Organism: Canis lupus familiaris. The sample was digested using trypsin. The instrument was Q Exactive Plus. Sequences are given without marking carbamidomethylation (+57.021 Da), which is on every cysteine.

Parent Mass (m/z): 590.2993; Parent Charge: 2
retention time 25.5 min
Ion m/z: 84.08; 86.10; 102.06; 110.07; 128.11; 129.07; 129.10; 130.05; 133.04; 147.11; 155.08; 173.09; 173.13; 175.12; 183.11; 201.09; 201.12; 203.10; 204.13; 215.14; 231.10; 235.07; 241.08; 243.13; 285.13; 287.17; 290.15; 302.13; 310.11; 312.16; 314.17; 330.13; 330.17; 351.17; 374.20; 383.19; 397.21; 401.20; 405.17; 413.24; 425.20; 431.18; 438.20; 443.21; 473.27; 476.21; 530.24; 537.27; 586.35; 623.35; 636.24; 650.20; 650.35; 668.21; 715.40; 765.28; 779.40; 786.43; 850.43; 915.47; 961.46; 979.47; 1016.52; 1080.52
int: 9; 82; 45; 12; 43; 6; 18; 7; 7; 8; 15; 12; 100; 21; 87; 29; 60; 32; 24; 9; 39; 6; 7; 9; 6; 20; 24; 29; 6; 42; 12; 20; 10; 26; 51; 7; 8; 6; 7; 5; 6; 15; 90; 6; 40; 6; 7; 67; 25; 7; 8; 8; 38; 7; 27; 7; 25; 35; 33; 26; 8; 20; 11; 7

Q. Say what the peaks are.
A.
147.11: y1 +K
204.13: y2 +G
351.17: y3 +M[Oxidation]
438.20: y4 +S
537.27: y5 +V
650.35: y6 +I
779.40: y7 +E
850.43: y8 +A
979.47: y9 +E
1080.52: y10 +T
201.12: b2 +VT
330.17: b3 +E
401.20: b4 +A
530.24: b5 +E
129.10: y1-H2O
287.17: y3-CH4SO
374.20: y4-CH4SO
473.27: y5-CH4SO
586.35: y6-CH4SO
715.40: y7-CH4SO
786.43: y8-CH4SO
915.47: y9-CH4SO
1016.52: y10-CH4SO
183.11: b2-H2O
312.16: b3-H2O
383.19: b4-H2O
173.13: a2
173.09: int EA-CO
201.09: int EA
203.10: int TE-CO
215.14: int EI-CO
231.10: int TE
235.07: int SM[Oxidation]
243.13: int EI
302.13: int TEA
314.17: int AEI
330.13: int EAE
413.24: int AEIV
431.18: int TEAE
443.21: int EAEI
84.08: Imm-K-NH3
86.10: Imm-L/I
102.06: Imm-E

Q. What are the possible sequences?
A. VTEAEIVSM[Oxidation]GK 0.99

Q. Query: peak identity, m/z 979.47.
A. mz=979.47; ion=y9; description=the last 9 residues (EAEIVSMGK), charge 1+